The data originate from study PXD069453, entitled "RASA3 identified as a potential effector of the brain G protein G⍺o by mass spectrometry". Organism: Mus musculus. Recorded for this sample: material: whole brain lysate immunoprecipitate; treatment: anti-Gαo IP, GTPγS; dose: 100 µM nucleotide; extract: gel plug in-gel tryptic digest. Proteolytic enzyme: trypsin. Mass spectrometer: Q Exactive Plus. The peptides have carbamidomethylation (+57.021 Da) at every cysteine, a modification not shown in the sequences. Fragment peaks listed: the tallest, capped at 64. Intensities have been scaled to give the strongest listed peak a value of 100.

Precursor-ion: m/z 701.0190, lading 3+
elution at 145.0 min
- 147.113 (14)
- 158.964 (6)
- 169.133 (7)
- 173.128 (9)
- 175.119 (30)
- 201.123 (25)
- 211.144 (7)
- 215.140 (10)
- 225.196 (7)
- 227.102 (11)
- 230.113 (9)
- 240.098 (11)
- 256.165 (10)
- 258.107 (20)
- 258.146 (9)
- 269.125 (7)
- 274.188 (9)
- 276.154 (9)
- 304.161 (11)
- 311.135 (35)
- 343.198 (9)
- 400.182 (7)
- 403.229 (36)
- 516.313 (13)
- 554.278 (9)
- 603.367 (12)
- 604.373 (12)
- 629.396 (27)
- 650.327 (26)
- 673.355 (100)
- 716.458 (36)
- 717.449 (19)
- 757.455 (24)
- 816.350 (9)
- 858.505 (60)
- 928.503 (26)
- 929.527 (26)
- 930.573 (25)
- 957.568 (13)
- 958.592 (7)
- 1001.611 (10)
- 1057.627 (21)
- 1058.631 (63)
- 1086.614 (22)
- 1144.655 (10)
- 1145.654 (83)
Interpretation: EQAADTEAAQEVTQLLVER (99%)
Precursor mass error: +0.8 ppm | Intensity explained: 34% | Bond coverage: 11 of 18 | Neutral mass: 2100.035 Da
Peak assignments: 175.12 y1, 230.11 a2, 240.10 b2-H2O, 258.11 b2, 304.16 y2, 311.14 b3-H2O, 343.20 int. TQL, 400.18 b4, 403.23 y3, 516.31 y4, 629.40 y5, 757.46 y6, 858.51 y7, 957.57 y8, 1086.61 y9